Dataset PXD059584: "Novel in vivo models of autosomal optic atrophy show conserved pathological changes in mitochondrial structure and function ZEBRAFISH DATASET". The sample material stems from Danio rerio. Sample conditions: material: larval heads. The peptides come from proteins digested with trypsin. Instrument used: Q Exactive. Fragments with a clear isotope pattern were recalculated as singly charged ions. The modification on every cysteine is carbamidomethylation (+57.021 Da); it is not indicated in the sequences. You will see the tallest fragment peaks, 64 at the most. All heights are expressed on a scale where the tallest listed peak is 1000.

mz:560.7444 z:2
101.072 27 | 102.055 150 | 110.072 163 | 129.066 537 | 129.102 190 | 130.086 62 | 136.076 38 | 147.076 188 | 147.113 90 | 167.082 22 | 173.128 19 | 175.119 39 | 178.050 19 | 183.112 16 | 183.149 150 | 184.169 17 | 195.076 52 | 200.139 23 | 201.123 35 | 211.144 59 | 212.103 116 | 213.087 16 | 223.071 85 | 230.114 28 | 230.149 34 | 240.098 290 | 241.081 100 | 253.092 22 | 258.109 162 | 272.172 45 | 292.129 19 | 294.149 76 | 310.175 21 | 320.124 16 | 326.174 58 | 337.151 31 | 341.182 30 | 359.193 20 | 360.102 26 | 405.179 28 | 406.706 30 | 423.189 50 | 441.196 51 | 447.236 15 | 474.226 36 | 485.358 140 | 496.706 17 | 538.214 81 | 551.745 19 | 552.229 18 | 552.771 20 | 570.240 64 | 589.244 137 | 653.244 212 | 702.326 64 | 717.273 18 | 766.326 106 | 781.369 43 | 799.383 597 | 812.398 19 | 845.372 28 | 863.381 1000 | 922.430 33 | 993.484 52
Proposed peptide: EQPLDDEM[Oxidation]K
Confidence: 0.99
Calculated monoisotopic mass: 1119.4754 Da | Mass error: -1.0 ppm | Cleavages seen: 7 of 8 | From protein: Sodium/potassium-transporting ATPase subunit alpha (atp1a1a.1, Q9DGL6) | Residues: 532-540 | Species: Danio rerio | Measured neutral mass: 1119.474 Da | Order not fixed by the main ion series: E1-Q2
Identified fragments: 147.113 = y1+ | 294.149 = y2+ | 423.189 = y3+ | 538.214 = y4+ | 653.244 = y5+ | 766.326 = y6+ | 863.381 = y7+ | 258.109 = b2+ | 129.102 = y1-H2O+ | 130.086 = y1-NH3+ | 230.149 = y2-CH4SO+ | 359.193 = y3-CH4SO+ | 405.179 = y3-H2O+ | 589.244 = y5-CH4SO+ | 702.326 = y6-CH4SO+ | 799.383 = y7-CH4SO+ | 845.372 = y7-H2O+ | 240.098 = b2-H2O+ | 241.081 = b2-NH3+ | 337.151 = b3-H2O+ | 102.055 = a1+ | 230.114 = a2+ | 551.745 = precursor-H2O++ | 552.229 = precursor-NH3++ | 183.149 = PL-CO internal | 211.144 = PL internal | 360.102 = DDE internal | 441.196 = PLDD internal | 570.240 = PLDDE internal | 717.273 = PLDDEM[Oxidation] internal | 101.072 = imm(Q)